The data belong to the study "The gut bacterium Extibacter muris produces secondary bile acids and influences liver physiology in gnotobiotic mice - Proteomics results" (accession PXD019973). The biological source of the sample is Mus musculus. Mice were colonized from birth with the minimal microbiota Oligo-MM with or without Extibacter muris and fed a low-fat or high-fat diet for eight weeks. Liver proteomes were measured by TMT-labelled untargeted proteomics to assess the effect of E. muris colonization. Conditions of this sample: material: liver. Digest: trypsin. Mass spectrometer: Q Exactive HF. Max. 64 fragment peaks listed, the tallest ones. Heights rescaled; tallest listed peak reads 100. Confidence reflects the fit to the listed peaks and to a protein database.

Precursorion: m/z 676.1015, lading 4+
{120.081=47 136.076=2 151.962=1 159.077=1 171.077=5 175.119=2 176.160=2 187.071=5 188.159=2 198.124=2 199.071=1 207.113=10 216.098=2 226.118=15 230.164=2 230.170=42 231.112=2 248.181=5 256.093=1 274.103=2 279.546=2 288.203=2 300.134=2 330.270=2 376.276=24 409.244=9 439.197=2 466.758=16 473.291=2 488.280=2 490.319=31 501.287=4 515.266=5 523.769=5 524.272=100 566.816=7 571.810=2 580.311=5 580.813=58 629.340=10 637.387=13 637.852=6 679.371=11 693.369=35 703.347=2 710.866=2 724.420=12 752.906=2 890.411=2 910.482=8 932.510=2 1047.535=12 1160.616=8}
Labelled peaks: 376.276 [y1+]; 490.319 [y2+]; 637.387 [y3+]; 724.420 [y4+]; 910.482 [y6+]; 409.244 [b3++]; 932.510 [b4+]; 466.758 [b4++]; 1047.535 [b5+]; 524.272 [b5++]; 1160.616 [b6+]; 580.813 [b6++]; 629.340 [b7++]; 693.369 [b8++]; 473.291 [y2-NH3+]; 515.266 [b5-H2O++]; 571.810 [b6-H2O++]; 159.077 [int(SA)]; 187.071 [int(GE)]; 198.124 [int(PQ-CO)]; 216.098 [int(SAG)]; 226.118 [int(PQ)]; 256.093 [int(GES-H2O)]; 274.103 [int(GES)]; 703.347 [int(K(+229.16)DDD)]; 120.081 [immonium F]; 230.170 [tag ion]
Peptide call: (+229.16)-DK(+229.16)DDDLPQFTSAGESFNK(+229.16) [0.99]
Formula: C110[13C]12H188N25[15N]3O40 | Explained intensity: 84% | Bond coverage: 11 of 17 | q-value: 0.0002 | Protein match: Cytosol aminopeptidase (Lap3, Q9CPY7) | Observed mass: 2700.377 Da